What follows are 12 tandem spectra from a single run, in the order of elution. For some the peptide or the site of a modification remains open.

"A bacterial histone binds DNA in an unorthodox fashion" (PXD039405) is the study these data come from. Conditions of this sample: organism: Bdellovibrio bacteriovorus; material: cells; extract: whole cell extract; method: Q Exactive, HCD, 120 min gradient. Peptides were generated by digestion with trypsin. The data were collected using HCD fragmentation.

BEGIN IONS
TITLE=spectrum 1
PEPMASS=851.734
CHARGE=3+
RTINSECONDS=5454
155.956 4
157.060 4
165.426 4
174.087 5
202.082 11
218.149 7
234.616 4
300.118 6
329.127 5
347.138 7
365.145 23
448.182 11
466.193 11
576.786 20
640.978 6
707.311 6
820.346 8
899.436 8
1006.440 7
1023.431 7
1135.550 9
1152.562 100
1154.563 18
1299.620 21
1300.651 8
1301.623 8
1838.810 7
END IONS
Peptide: NSYTLTTDGQTAFPGVSNHDVEAK via the M+1 peak
Posterior probability: 90%
Formula: C109H166N30O41 | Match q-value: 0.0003 | Source protein: Outer membrane protein beta-barrel domain-containing protein (B9G79_03535, A0A1Z3N5F6) | Observed mass: 2552.180 Da (M+1 peak) | Order taken from the database: N1-S2, L5-A12, P14-E22, A23-K24
Fragment annotation: 174.087 (a2); 202.082 (b2); 218.149 (y2); 347.138 (b3-H2O); 365.145 (b3); 448.182 (b4-H2O); 466.193 (b4); 576.786 (y11²⁺); 1152.562 (y11); 1299.620 (y12)

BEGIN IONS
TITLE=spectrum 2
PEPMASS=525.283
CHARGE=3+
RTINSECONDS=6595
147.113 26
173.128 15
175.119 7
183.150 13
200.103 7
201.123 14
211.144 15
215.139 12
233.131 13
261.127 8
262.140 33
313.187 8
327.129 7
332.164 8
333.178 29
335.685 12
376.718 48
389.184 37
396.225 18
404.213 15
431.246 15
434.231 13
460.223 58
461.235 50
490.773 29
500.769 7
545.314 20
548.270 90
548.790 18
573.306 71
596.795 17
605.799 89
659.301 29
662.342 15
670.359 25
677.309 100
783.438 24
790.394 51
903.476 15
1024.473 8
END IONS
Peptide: M(ox)LQALPLIESGAADK via the M+1 peak
Posterior probability: 99%
Formula: C68H117N17O23S | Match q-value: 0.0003 | Observed mass: 1572.827 Da (M+1 peak) | Order taken from the database: M1-L2
Fragment annotation: 147.113 (y1); 183.150 (int(LP-CO)); 200.103 (int(QA)); 211.144 (int(LP)); 233.131 (a2); 261.127 (b2); 262.140 (y2); 313.187 (int(LQA)); 333.178 (y3); 389.184 (b3); 396.225 (b4-CH4SO); 404.213 (y4); 460.223 (b4); 461.235 (y5); 500.769 (y10²⁺); 545.314 (a5); 548.270 (y6); 573.306 (b5); 659.301 (y7-H2O); 670.359 (b6); 677.309 (y7); 783.438 (b7); 790.394 (y8); 903.476 (y9)

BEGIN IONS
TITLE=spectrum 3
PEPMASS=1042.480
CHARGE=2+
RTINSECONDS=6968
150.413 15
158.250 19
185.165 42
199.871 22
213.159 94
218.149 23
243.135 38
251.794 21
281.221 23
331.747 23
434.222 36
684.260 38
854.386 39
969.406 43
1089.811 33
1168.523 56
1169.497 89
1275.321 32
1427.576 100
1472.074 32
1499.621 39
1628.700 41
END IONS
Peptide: VLLEMAEEAQDEGSFSEAK via the M+1 peak
Posterior probability: 70%
Not ruled out: VLLEMAEEAQ(deam)DEGSFSEAK - 20%
Source protein: Peptide chain release factor 2 (prfB, A0A1Z3N9J7) | Observed mass: 2082.945 Da (M+1 peak)
Fragment annotation (top candidate): 185.165 (a2); 213.159 (b2); 218.149 (y2); 243.135 (int(LE)); 434.222 (y4); 854.386 (y8); 969.406 (y9); 1168.523 (y11); 1628.700 (y15)

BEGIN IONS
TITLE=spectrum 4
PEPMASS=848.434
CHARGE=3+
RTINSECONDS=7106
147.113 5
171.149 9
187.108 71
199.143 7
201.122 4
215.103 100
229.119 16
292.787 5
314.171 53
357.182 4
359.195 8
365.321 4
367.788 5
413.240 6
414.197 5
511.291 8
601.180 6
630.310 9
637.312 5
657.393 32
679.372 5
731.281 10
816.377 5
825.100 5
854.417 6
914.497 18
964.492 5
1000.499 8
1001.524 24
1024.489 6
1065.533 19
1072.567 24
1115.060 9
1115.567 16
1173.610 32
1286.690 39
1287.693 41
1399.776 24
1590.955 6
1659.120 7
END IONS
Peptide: DVVVSDDGENLILTASGAEPVDAKK via the M+1 peak
Posterior probability: 99%
Formula: C108H180N28O42 | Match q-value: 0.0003 | Source protein: Uncharacterized protein (B9G79_07260, A0A1Z3N7F4) | Observed mass: 2542.280 Da (M+1 peak) | Order taken from the database: D1-V2, S5-D6, D7-L11, G17-E19, P20-K24
Fragment annotation: 147.113 (y1); 171.149 (int(VV-CO)); 187.108 (a2); 199.143 (int(VV)); 215.103 (b2); 314.171 (b3); 413.240 (b4); 414.197 (int(GENL)); 511.291 (int(PVDAK)); 657.393 (y6); 914.497 (y9); 964.492 (y19²⁺); 1001.524 (y10); 1065.533 (y21²⁺); 1072.567 (y11); 1115.060 (y22²⁺); 1115.567 (y22²⁺ iso1); 1173.610 (y12); 1286.690 (y13); 1287.693 (y13 iso1); 1399.776 (y14)

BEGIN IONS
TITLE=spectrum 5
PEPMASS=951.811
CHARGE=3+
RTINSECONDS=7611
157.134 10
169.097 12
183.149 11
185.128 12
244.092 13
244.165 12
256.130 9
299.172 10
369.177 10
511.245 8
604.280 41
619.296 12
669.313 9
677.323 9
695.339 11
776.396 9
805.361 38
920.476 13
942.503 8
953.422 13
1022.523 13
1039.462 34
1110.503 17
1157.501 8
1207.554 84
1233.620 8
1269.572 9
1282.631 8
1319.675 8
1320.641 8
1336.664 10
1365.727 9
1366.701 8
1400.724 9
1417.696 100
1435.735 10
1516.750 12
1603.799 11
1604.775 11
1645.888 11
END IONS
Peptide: LANETLVEELHSVPLPASFGENMQAR via the M+1 peak
Posterior probability: 90%
Formula: C124H198N34O41S | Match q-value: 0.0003 | Source protein: 3,4-dihydroxy-2-butanone 4-phosphate synthase (ribA, Q6MIV8) | Observed mass: 2852.411 Da (M+1 peak) | Order taken from the database: L1-A2, E4-H11, S18-F19, G20-E21, N22-R26
Fragment annotation: 157.134 (a2); 169.097 (int(PA)); 185.128 (b2); 244.092 (int(NE)); 256.130 (int(PAS)); 299.172 (b3); 511.245 (b5-H2O); 604.280 (y11²⁺); 619.296 (y5); 805.361 (y7); 942.503 (b18-NH3²⁺); 1039.462 (y9); 1110.503 (y10); 1207.554 (y11); 1320.641 (y12); 1336.664 (b12); 1417.696 (y13); 1435.735 (b13); 1516.750 (y14); 1603.799 (y15); 1645.888 (b15)

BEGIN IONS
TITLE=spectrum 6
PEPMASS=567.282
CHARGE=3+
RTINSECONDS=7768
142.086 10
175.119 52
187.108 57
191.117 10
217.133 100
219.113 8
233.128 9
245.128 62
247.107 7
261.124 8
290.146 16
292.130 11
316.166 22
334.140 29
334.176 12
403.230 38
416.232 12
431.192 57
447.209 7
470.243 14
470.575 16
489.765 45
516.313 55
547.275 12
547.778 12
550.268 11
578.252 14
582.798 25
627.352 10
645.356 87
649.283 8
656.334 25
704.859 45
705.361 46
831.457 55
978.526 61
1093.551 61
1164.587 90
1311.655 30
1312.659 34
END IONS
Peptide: GAYPFADFK(cm)EIIDR
Posterior probability: 75%
Observed mass: 1698.824 Da
Fragment annotation: 175.119 (y1); 191.117 (int(FA-CO)); 217.133 (int(PF-CO)); 219.113 (int(FA)); 233.128 (int(YP-CO)); 245.128 (int(PF)); 261.124 (int(YP)); 290.146 (y2); 292.130 (b3); 316.166 (int(PFA)); 334.140 (int(FAD)); 334.176 (int(FK(cm))); 403.230 (y3); 416.232 (y6²⁺); 431.192 (int(PFAD)); 470.243 (y11³⁺); 470.575 (y11³⁺ iso1); 489.765 (y7²⁺); 516.313 (y4); 547.275 (y8²⁺); 547.778 (y8²⁺ iso1); 582.798 (y9²⁺); 627.352 (y5-H2O); 645.356 (y5); 656.334 (y10²⁺); 704.859 (y11²⁺); 705.361 (y11²⁺ iso1); 831.457 (y6); 978.526 (y7); 1093.551 (y8); 1164.587 (y9); 1311.655 (y10); 1312.659 (y10 iso1)

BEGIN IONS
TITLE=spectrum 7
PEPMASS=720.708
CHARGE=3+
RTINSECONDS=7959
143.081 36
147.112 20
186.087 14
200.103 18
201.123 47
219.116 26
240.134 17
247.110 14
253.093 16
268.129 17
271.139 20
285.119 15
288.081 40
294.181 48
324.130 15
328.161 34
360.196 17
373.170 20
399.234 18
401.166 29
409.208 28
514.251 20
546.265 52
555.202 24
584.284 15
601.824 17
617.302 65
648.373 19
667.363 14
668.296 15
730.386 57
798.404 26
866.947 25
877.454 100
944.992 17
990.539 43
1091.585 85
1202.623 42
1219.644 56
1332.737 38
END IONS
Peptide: AAQGVGDDLLQTLFLAHDFK via the M+1 peak
Posterior probability: 99%
Formula: C98H151N25O30 | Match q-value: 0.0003 | Source protein: Coenzyme A biosynthesis bifunctional protein CoaBC (coaBC, A0A1Z3N4G5) | Observed mass: 2159.102 Da (M+1 peak) | Order taken from the database: G6-L9
Fragment annotation: 143.081 (b2); 147.112 (y1); 186.087 (int(QG)); 200.103 (int(AQ)); 253.093 (int(HD)); 271.139 (b3); 288.081 (int(GDD)); 294.181 (y2); 324.130 (int(AHD)); 328.161 (b4); 401.166 (int(GDDL)); 409.208 (y3); 546.265 (y4); 617.302 (y5); 730.386 (y6); 866.947 (y15²⁺); 877.454 (y7); 944.992 (y17²⁺); 990.539 (y8); 1091.585 (y9); 1202.623 (y10-NH3); 1219.644 (y10); 1332.737 (y11)

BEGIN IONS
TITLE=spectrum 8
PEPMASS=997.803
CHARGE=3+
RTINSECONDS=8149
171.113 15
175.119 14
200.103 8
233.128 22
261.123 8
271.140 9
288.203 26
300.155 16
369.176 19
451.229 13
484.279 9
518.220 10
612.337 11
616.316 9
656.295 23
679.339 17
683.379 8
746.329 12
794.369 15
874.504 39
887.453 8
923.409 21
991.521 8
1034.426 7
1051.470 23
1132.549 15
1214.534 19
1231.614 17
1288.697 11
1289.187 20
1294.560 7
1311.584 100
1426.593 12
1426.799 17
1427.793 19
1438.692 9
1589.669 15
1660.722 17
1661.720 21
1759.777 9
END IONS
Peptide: VAELAQAFGMNVVAYDPYQEDEVFER via the M+1 peak
Posterior probability: 99%
Formula: C134H196N32O44S | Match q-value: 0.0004 | Source protein: Phosphoglycerate dehydrogenase (serA, Q6MN05) | Observed mass: 2990.387 Da (M+1 peak) | Order taken from the database: V1-A2, L4-A5, F8-G9, M10-N11, E22-V23, F24-E25
Fragment annotation: 171.113 (b2); 175.119 (y1); 200.103 (int(AQ)); 233.128 (int(PY-CO)); 261.123 (int(PY)); 271.140 (int(AQA)); 300.155 (b3); 451.229 (y3); 484.279 (b5); 612.337 (b6); 656.295 (y10²⁺); 679.339 (y5); 683.379 (b7); 794.369 (y6); 887.453 (b9); 923.409 (y7); 1051.470 (y8); 1132.549 (b11); 1214.534 (y9); 1231.614 (b12); 1294.560 (y10-NH3); 1311.584 (y10); 1426.593 (y11); 1589.669 (y12); 1660.722 (y13); 1661.720 (y13 iso1); 1759.777 (y14)

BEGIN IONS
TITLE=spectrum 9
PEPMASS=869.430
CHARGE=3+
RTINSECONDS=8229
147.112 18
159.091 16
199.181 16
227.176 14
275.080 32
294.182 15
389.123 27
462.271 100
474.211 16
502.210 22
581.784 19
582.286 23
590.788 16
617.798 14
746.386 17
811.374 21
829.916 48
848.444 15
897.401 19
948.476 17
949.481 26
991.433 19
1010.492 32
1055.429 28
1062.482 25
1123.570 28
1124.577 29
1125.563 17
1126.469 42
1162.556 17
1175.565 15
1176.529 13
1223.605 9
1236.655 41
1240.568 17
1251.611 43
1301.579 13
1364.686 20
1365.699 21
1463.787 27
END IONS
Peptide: VDDRFITTMTAILADESM(ox)DPAFK via the M+3 peak
Posterior probability: 90%
Formula: C113H179N27O39S2 | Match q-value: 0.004 | Source protein: Aminopeptidase N (pepN, Q6MK88) | Observed mass: 2605.268 Da (M+3 peak) | Order taken from the database: V1-I6, M9-T10, D15-E16, S17-D19, P20-A21
Fragment annotation: 147.112 (y1); 199.181 (int(IL-CO)); 227.176 (int(IL)); 294.182 (y2); 462.271 (y4); 581.784 (b10-H2O²⁺); 582.286 (b10-H2O²⁺ iso1); 590.788 (b10²⁺); 617.798 (b11-NH3²⁺); 746.386 (b6); 811.374 (y7); 948.476 (b8); 949.481 (b8 iso1); 991.433 (y9-CH4SO); 1055.429 (y9); 1062.482 (b9-NH3); 1126.469 (y10); 1162.556 (b10-H2O); 1175.565 (y11-CH4SO); 1223.605 (a11); 1251.611 (b11); 1364.686 (b12); 1365.699 (b12 iso1)

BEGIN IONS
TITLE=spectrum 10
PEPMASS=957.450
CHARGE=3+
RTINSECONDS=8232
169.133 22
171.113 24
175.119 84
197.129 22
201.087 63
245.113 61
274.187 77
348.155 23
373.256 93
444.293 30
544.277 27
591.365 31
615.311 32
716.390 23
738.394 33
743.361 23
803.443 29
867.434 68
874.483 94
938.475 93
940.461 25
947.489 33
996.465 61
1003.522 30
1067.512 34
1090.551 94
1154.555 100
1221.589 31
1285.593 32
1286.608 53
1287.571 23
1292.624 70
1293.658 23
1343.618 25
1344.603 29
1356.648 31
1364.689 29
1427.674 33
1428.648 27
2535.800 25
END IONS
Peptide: AEFPVAGAVNEEEVAAMSEAEM(ox)FAVVR via the M+1 peak
Posterior probability: 90%
Not ruled out: AEFPVAGAVN(deam)EEEVAAMSEAEM(ox)FAVVR - 5%
Formula: C124H193N31O43S2 | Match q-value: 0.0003 | Source protein: Pyruvate dehydrogenase E1 component (B9G79_16325, A0A1Z3NC53) | Observed mass: 2869.328 Da (M+1 peak) | Order taken from the database: A1-E2, P4-V5, G7-A8, V9-E13
Fragment annotation (top candidate): 169.133 (int(PV-CO)); 171.113 (int(VA)); 175.119 (y1); 197.129 (int(PV)); 201.087 (b2); 274.187 (y2); 348.155 (b3); 373.256 (y3); 444.293 (y4); 544.277 (b5); 591.365 (y5); 615.311 (b6); 738.394 (y6); 743.361 (b8); 803.443 (y7-CH4SO); 867.434 (y7); 874.483 (y8-CH4SO); 938.475 (y8); 1003.522 (y9-CH4SO); 1067.512 (y9); 1090.551 (y10-CH4SO); 1154.555 (y10); 1221.589 (y11-CH4SO); 1285.593 (y11); 1292.624 (y12-CH4SO); 1343.618 (b13); 1356.648 (y12); 1427.674 (y13)

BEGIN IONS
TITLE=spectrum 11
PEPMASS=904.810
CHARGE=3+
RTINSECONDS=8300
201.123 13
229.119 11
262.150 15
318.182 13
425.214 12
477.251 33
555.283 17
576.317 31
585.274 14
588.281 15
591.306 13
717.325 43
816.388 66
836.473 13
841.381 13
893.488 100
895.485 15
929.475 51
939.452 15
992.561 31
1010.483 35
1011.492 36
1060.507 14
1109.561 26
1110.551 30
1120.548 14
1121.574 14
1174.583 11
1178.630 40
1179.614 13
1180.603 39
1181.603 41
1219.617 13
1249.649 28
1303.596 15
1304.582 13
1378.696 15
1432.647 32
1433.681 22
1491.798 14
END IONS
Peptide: YKPFPLMQDVLEAGEVGFIVC(cam)GIK via the M+2 peak
Posterior probability: 90%
Formula: C126H196N28O34S2 | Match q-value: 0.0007 | Source protein: Elongation factor 4 (lepA, P60930) | Observed mass: 2711.408 Da (M+2 peak) | Order taken from the database: Y1-D9, G14-E15, C21-K24
Fragment annotation: 201.123 (int(EV-CO)); 229.119 (int(EV)); 318.182 (int(GFI)); 477.251 (y4); 576.317 (y5); 585.274 (int(PLMQD)); 836.473 (y7); 893.488 (y8); 929.475 (b17-NH3²⁺); 992.561 (y9); 1011.492 (b18²⁺); 1120.548 (b9); 1178.630 (y11); 1219.617 (b10); 1249.649 (y12); 1378.696 (y13); 1491.798 (y14)

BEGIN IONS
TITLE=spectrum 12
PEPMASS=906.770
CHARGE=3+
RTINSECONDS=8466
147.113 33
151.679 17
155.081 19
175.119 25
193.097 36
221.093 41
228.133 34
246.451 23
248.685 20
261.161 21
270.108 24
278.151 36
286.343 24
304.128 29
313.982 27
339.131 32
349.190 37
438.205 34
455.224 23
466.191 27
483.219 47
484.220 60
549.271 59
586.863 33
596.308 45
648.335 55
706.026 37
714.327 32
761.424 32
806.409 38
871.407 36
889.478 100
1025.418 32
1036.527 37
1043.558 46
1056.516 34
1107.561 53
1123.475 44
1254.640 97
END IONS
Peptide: GYAGYEPGDNVINIFAM(ox)GALVAEAMK via the M+1 peak
Posterior probability: 90%
Formula: C121H185N29O38S2 | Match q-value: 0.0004 | Source protein: Pyruvate dehydrogenase E1 component (B9G79_16325, A0A1Z3NC53) | Observed mass: 2717.288 Da (M+1 peak) | Order taken from the database: G1-Y2, A3-V11, I12-I14, G18-A19, A22-E23
Fragment annotation: 147.113 (y1); 155.081 (int(PG)); 193.097 (a2); 221.093 (b2); 228.133 (int(IN)); 261.161 (int(IF)); 270.108 (int(PGD)); 278.151 (y2); 349.190 (y3); 483.219 (int(PGDNV)); 549.271 (y5); 596.308 (int(PGDNVI)); 648.335 (y6); 761.424 (y7); 889.478 (y9); 1036.527 (y10); 1043.558 (y11-CH4SO); 1107.561 (y11); 1123.475 (b11); 1254.640 (y12)